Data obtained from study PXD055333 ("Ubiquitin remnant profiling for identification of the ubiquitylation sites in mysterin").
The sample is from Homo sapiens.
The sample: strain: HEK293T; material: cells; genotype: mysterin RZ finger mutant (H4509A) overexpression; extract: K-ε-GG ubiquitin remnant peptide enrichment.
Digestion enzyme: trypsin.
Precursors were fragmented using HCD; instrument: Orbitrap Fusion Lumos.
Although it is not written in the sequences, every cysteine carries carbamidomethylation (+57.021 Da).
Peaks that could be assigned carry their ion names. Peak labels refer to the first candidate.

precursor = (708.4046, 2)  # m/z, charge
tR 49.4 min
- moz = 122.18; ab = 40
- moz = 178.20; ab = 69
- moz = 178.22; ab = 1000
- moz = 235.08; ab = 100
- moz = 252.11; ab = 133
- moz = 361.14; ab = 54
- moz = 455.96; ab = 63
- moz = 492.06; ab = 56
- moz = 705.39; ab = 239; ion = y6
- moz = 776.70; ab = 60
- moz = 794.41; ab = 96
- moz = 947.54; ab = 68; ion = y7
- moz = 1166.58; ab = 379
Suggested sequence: LNQLK(gg)PGLQYK
Reliability: 60%
Also possible: anything else (40%)
Precursor neutral mass: 1414.795 Da